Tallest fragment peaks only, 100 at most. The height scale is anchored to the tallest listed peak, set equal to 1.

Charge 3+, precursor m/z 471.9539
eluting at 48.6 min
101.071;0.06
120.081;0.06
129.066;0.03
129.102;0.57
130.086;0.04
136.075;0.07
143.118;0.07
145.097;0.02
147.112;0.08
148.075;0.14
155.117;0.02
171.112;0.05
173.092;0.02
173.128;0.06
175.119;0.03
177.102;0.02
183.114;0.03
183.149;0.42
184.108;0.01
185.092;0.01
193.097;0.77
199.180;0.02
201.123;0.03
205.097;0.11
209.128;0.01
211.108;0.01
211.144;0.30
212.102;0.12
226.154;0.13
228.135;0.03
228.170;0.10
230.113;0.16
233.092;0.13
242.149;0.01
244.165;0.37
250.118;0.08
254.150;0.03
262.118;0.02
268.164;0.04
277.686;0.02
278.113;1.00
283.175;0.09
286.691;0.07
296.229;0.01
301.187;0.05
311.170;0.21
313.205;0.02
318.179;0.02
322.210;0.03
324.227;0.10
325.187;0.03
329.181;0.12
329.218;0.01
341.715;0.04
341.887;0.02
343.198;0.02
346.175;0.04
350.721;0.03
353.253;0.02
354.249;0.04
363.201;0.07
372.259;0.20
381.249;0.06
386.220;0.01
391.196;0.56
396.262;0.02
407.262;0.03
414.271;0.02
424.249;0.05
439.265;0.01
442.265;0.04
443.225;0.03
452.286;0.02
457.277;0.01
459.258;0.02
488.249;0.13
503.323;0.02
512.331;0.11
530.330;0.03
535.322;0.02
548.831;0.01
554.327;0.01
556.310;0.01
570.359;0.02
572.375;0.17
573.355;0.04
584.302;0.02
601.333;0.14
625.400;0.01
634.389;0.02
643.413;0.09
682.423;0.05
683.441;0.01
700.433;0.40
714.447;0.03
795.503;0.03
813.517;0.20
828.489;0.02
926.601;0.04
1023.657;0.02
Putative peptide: (cam)-YGIPLLGATVKPK
Confidence: likely
Matched peaks: internal GA-CO 101.071, internal GA 129.066, y1-H2O 129.102, y1-NH3 130.086, immonium Y 136.075, internal GI-CO 143.118, internal AT-CO 145.097, y1 147.112, internal GI 171.112, internal AT 173.092, internal TV-CO 173.128, internal TV-H2O 183.114, internal IP-CO 183.149, a1 193.097, internal TV 201.123, internal IP 211.144, internal GAT-H2O 212.102, y2-H2O 226.154, internal VK 228.170, internal GAT 230.113, internal LGA 242.149, y2 244.165, a2 250.118, internal GIP 268.164, y5-H2O^2 277.686, b2 278.113, y5^2 286.691, y6-H2O^2 313.205, y6^2 322.210, internal IPL 324.227, internal GATV 329.181, internal TVK 329.218, y7-H2O^2 341.715, y10^3 341.887, internal LGAT 343.198, y7^2 350.721, y3-H2O 354.249, a3 363.201, y3 372.259, internal GIPL 381.249, b3 391.196, y8^2 407.262, internal PLLGA 452.286, b4 488.249, y10-H2O^2 503.323, y10^2 512.331, y5 572.375, b5 601.333, y6-H2O 625.400, y6 643.413, y7-H2O 682.423, y7 700.433, y8-H2O 795.503, y8 813.517, y9 926.601, y10 1023.657

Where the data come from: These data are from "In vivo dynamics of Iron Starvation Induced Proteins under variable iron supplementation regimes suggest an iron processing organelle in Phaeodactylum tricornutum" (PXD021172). Species of origin: Phaeodactylum tricornutum. The sample: material: cells. Proteolysis was carried out with trypsin. Spectra were acquired on Q Exactive Plus.